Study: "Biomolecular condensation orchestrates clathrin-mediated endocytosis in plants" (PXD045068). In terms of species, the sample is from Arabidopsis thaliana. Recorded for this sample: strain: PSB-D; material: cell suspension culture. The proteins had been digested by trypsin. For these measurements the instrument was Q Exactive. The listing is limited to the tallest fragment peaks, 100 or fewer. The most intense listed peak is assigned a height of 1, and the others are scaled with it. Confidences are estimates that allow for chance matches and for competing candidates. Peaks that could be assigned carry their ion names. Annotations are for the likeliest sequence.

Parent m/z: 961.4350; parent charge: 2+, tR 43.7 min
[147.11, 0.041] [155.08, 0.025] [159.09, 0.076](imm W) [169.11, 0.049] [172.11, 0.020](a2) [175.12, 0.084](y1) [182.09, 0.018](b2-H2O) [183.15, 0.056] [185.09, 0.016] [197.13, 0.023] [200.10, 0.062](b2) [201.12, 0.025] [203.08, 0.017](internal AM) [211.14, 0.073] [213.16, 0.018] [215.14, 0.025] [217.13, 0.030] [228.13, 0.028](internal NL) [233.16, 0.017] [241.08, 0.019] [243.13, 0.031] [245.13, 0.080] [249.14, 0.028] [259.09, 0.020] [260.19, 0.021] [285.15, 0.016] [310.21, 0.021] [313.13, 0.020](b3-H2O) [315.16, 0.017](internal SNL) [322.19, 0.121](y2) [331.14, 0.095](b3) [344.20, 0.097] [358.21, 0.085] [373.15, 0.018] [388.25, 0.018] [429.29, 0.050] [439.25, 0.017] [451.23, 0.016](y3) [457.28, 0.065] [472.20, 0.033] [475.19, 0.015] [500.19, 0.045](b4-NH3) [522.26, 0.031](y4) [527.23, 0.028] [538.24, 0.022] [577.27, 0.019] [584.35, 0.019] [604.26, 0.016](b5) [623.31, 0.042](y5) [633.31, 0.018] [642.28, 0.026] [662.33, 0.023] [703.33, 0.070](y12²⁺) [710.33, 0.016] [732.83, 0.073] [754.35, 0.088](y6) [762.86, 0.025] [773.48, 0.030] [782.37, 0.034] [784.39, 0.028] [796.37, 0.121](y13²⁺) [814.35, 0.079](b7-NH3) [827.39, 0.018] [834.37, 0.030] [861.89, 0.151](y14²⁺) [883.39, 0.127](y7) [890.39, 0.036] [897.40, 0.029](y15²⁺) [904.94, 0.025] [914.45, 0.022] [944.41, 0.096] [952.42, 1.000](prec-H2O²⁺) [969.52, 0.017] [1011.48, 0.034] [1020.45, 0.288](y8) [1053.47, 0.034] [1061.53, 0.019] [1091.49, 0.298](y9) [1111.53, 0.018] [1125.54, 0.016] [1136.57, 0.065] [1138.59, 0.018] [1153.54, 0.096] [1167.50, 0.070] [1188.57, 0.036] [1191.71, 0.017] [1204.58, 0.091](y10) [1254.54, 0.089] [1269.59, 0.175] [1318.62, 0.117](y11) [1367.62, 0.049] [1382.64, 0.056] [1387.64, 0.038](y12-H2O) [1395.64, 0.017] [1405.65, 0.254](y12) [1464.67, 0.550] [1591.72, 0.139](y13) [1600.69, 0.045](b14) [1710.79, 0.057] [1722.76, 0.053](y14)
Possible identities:
#1 QAMWSNLAHEMTAEFR: confident
Theoretical neutral mass: 1920.8611 Da
Error: -2.9 ppm
Share of listed intensity explained: 55%
Bonds covered: 15 of 15
Measured neutral mass: 1920.855 Da
Order not shown by the fragments: none